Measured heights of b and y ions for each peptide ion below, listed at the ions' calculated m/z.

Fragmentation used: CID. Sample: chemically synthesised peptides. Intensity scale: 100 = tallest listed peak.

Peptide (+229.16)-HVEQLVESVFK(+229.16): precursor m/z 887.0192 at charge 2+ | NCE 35
367.229 (64.0) (b1)
376.276 (41.0) (y1)
418.745 (3.0) (b5²⁺)
466.298 (50.0) (b2)
468.279 (2.0) (b6²⁺)
469.281 (1.0) (y6²⁺)
523.344 (86.0) (y2)
525.823 (3.0) (y7²⁺)
532.801 (1.0) (b7²⁺)
595.340 (67.0) (b3)
622.413 (24.0) (y3)
709.445 (100.0) (y4)
723.399 (68.0) (b4)
836.483 (77.0) (b5)
838.487 (83.0) (y5)
935.551 (65.0) (b6)
937.556 (89.0) (y6)
1050.640 (45.0) (y7)
1064.594 (71.0) (b7)
1151.626 (15.0) (b8)
1178.698 (44.0) (y8)
1250.694 (13.0) (b9)
1307.741 (66.0) (y9)
1397.763 (21.0) (b10)
1406.809 (49.0) (y10)

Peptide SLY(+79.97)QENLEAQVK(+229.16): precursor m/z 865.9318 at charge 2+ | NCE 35
376.276 (80.0) (y1)
444.153 (9.0) (b3)
458.787 (11.0) (y6²⁺)
475.344 (24.0) (y2)
515.808 (5.0) (y7²⁺)
572.212 (9.0) (b4)
603.403 (23.0) (y3)
644.359 (30.0) (y9²⁺)
674.440 (45.0) (y4)
701.254 (17.0) (b5)
765.874 (34.0) (y10²⁺)
803.482 (100.0) (y5)
815.297 (20.0) (b6)
822.416 (29.0) (y11²⁺)
916.567 (20.0) (y6)
928.381 (30.0) (b7)
1030.609 (34.0) (y7)
1057.424 (19.0) (b8)
1128.461 (12.0) (b9)
1159.652 (18.0) (y8)
1256.520 (28.0) (b10)
1287.711 (14.0) (y9)
1355.588 (45.0) (b11)
1530.740 (3.0) (y10)

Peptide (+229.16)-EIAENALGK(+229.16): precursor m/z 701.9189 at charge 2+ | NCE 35
359.213 (84.0) (b1)
376.276 (29.0) (y1)
433.297 (91.0) (y2)
472.297 (61.0) (b2)
543.334 (46.0) (b3)
546.381 (63.0) (y3)
617.418 (45.0) (y4)
672.377 (77.0) (b4)
731.461 (73.0) (y5)
786.419 (46.0) (b5)
857.457 (74.0) (b6)
860.504 (52.0) (y6)
931.541 (100.0) (y7)
970.541 (69.0) (b7)
1027.562 (26.0) (b8)
1044.625 (79.0) (y8)

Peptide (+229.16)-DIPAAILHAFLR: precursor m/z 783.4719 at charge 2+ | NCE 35
288.203 (2.0) (y2)
345.197 (56.0) (b1)
435.271 (2.0) (y3)
458.281 (29.0) (b2)
506.309 (4.0) (y4)
530.821 (11.0) (b8²⁺)
554.835 (2.0) (y10²⁺)
555.334 (3.0) (b3)
566.340 (18.0) (b9²⁺)
611.377 (2.0) (y11²⁺)
626.371 (7.0) (b4)
639.874 (11.0) (b10²⁺)
643.367 (6.0) (y5)
696.416 (5.0) (b11²⁺)
697.408 (10.0) (b5)
756.452 (14.0) (y6)
810.492 (11.0) (b6)
869.536 (6.0) (y7)
923.576 (16.0) (b7)
940.573 (5.0) (y8)
1011.610 (5.0) (y9)
1060.635 (3.0) (b8)
1108.663 (100.0) (y10)
1131.672 (2.0) (b9)
1221.747 (15.0) (y11)
1278.741 (3.0) (b10)
1391.825 (4.0) (b11)

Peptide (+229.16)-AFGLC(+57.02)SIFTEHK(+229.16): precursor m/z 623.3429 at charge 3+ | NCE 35
257.171 (35.0) (y2²⁺)
301.207 (4.0) (b1)
321.692 (6.0) (y3²⁺)
372.216 (17.0) (y4²⁺)
376.276 (63.0) (y1)
445.750 (43.0) (y5²⁺)
448.276 (4.0) (b2)
502.292 (6.0) (y6²⁺)
505.297 (26.0) (b3)
513.335 (100.0) (y2)
545.808 (6.0) (y7²⁺)
618.381 (3.0) (b4)
625.824 (1.0) (y8²⁺)
642.377 (31.0) (y3)
710.876 (2.0) (y10²⁺)
743.425 (50.0) (y4)
746.876 (27.0) (b11²⁺)
778.412 (15.0) (b5)
784.411 (7.0) (y11²⁺)
865.444 (43.0) (b6)
890.493 (38.0) (y5)
978.528 (41.0) (b7)
1003.577 (3.0) (y6)
1090.609 (2.0) (y7)
1125.596 (13.0) (b8)
1226.644 (5.0) (b9)
1355.687 (12.0) (b10)

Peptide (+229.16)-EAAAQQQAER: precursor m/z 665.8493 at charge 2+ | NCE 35
304.162 (2.0) (y2)
359.213 (70.0) (b1)
375.199 (10.0) (y3)
430.250 (43.0) (b2)
451.228 (3.0) (y8²⁺)
486.746 (4.0) (y9²⁺)
501.287 (56.0) (b3)
503.257 (14.0) (y4)
572.324 (59.0) (b4)
631.316 (20.0) (y5)
700.383 (47.0) (b5)
759.374 (26.0) (y6)
828.441 (40.0) (b6)
830.411 (54.0) (y7)
901.449 (51.0) (y8)
956.500 (41.0) (b7)
972.486 (100.0) (y9)
1027.537 (25.0) (b8)
1156.580 (93.0) (b9)

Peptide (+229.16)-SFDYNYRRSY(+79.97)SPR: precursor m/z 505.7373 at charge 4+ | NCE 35
388.849 (2.0) (y8³⁺)
423.187 (2.0) (y6²⁺)
426.863 (1.0) (y9³⁺)
444.561 (3.0) (b8³⁺)
464.271 (4.0) (b2)
481.217 (100.0) (y10³⁺)
579.298 (35.0) (b3)
582.769 (3.0) (y8²⁺)
583.593 (3.0) (b11³⁺)
588.288 (1.0) (b7²⁺)
639.791 (3.0) (y9²⁺)
689.265 (2.0) (y5)
721.322 (2.0) (y10²⁺)
742.361 (1.0) (b4)

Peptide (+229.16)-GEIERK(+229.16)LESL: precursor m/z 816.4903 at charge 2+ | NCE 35
287.192 (2.0) (b1)
416.234 (13.0) (b2)
487.813 (12.0) (y6²⁺)
529.318 (7.0) (b3)
552.335 (2.0) (y7²⁺)
586.364 (15.0) (b6²⁺)
608.877 (24.0) (y8²⁺)
642.906 (19.0) (b7²⁺)
658.361 (29.0) (b4)
673.398 (4.0) (y9²⁺)
707.427 (100.0) (b8²⁺)
750.943 (34.0) (b9²⁺)
974.620 (26.0) (y6)
1103.662 (6.0) (y7)
1216.746 (8.0) (y8)
1345.789 (1.0) (y9)

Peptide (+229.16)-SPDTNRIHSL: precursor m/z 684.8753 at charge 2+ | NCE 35
317.202 (24.0) (b1)
356.193 (6.0) (y3)
450.740 (10.0) (b6²⁺)
469.277 (3.0) (y4)
507.283 (3.0) (b7²⁺)
526.778 (3.0) (y9²⁺)
529.282 (93.0) (b3)
575.812 (40.0) (b8²⁺)
619.328 (21.0) (b9²⁺)
625.378 (4.0) (y5)
630.330 (4.0) (b4)
739.421 (3.0) (y6)
744.373 (4.0) (b5)
840.469 (100.0) (y7)
900.474 (7.0) (b6)
955.496 (1.0) (y8)
1013.558 (4.0) (b7)
1052.548 (52.0) (y9)

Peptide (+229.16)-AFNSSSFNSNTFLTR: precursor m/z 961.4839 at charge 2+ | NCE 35
276.167 (3.0) (y2)
301.207 (38.0) (b1)
389.251 (10.0) (y3)
419.725 (1.0) (y7²⁺)
448.276 (52.0) (b2)
476.746 (3.0) (y8²⁺)
536.319 (2.0) (y4)
550.280 (1.0) (y9²⁺)
562.319 (5.0) (b3)
593.796 (2.0) (y10²⁺)
637.312 (1.0) (y11²⁺)
649.351 (5.0) (b4)
680.828 (1.0) (y12²⁺)
736.383 (73.0) (b5)
737.850 (12.0) (y13²⁺)
811.384 (3.0) (y14²⁺)
823.415 (56.0) (b6)
970.483 (37.0) (b7)
1084.526 (66.0) (b8)
1099.553 (51.0) (y9)
1171.558 (32.0) (b9)
1186.585 (70.0) (y10)
1273.617 (83.0) (y11)
1285.601 (35.0) (b10)
1360.649 (85.0) (y12)
1386.649 (34.0) (b11)
1474.692 (93.0) (y13)
1533.717 (38.0) (b12)
1621.760 (100.0) (y14)
1646.801 (30.0) (b13)
1747.849 (56.0) (b14)

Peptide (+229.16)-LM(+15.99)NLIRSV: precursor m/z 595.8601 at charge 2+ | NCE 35
205.118 (4.0) (y2)
343.254 (32.3) (b1)
361.219 (11.1) (y3)
424.737 (1.0) (y7²⁺)
474.303 (16.2) (y4)
490.290 (5.1) (b2)
493.805 (100.0) (b6²⁺)
537.321 (89.9) (b7²⁺)
604.333 (10.1) (b3)
701.430 (9.1) (y6)
717.417 (20.2) (b4)
830.501 (25.2) (b5)
848.466 (33.3) (y7)